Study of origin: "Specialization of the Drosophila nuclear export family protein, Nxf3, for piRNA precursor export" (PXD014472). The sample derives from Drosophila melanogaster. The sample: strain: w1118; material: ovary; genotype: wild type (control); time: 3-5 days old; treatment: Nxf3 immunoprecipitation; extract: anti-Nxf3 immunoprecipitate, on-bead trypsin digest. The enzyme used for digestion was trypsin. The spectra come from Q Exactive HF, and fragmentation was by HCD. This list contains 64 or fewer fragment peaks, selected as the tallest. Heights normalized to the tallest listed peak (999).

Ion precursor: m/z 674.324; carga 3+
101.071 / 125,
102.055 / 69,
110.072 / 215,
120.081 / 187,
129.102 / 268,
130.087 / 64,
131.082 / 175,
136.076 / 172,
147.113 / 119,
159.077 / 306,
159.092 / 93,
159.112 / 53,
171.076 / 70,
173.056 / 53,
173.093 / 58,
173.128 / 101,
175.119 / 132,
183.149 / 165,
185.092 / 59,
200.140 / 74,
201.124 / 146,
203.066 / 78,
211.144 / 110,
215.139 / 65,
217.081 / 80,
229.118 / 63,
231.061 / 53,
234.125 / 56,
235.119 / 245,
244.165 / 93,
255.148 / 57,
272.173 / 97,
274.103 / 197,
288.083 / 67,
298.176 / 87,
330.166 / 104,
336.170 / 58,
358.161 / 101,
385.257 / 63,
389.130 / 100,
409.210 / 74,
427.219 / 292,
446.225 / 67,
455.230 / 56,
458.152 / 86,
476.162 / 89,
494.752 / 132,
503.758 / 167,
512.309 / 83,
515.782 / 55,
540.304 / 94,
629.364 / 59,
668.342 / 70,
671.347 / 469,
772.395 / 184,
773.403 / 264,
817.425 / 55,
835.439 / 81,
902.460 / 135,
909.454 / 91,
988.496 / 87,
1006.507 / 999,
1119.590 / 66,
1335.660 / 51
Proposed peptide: TGDDSPLSEIPHTPTSNPR
Probability: 99%
Molecular formula: C84H133N25O33 | Bonds covered: 12 of 18 | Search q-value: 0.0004 | Observed mass: 2019.950 Da | Order taken from the database: T1-G2, P6-L7, S8-E9, P14-N17
Ion assignments: immonium E (102.055), immonium H (110.072), a2 (131.082), b2 (159.077), int GD (173.056), int LS-CO (173.128), y1 (175.119), int PL-CO (183.149), int SP (185.092), int LS (201.124), int DS (203.066), int PL (211.144), int SE (217.081), int DD (231.061), int PH (235.119), y2-NH3 (255.148), y2 (272.173), b3 (274.103), int GDD (288.083), int SPL (298.176), int LSE (330.166), b4 (389.130), int PLSE (427.219), y8-H2O 2+ (446.225), y8 2+ (455.230), b5-H2O (458.152), b5 (476.162), y9-H2O 2+ (494.752), y9 2+ (503.758), int PLSEI (540.304), y12 2+ (668.342), y6 (671.347), y7 (772.395), y14 2+ (773.403), y8 (909.454), y9-H2O (988.496), y9 (1006.507), y10 (1119.590), y12 (1335.660)